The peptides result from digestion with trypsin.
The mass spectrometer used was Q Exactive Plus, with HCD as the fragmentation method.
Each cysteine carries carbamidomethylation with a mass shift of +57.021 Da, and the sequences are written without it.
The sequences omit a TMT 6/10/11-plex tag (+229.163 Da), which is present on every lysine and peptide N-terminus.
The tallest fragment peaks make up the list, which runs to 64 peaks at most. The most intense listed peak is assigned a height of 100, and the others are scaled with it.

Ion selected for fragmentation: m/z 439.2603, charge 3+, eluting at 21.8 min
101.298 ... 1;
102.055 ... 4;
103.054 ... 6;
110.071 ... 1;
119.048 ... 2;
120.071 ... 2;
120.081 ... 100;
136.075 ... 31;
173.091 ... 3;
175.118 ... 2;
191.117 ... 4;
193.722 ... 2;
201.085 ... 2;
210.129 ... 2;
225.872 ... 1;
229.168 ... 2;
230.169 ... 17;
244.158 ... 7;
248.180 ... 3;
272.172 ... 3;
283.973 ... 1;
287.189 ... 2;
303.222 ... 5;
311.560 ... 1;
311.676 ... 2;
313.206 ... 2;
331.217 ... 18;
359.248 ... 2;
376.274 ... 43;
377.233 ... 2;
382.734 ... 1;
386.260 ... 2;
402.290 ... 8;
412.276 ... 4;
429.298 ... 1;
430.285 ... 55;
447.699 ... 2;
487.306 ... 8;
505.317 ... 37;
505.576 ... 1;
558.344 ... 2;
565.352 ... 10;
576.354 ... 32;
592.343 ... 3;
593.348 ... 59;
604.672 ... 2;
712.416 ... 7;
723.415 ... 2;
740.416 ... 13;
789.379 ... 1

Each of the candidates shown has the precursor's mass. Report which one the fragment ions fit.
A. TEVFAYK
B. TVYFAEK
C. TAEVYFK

Option B. How many b and y ions does each candidate match? 2 for A, 8 for B and 2 for C.

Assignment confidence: 0.99
Peak identities: y1 at 376.274 | y2 at 505.317 | y3 at 576.354 | y4 at 723.415 | b1 at 331.217 | b2 at 430.285 | b3 at 593.348 | b4 at 740.416 | y1-NH3 at 359.248 | y2-H2O at 487.306 | y2-H2O 2+ at 244.158 | y3-H2O at 558.344 | b2-H2O at 412.276 | a1 at 303.222 | a2 at 402.290 | a3 at 565.352 | a4 at 712.416 | AE-CO internal at 173.091 | AE internal at 201.085 | E immonium at 102.055 | F immonium at 120.081 | Y immonium at 136.075 | whole tag at 230.169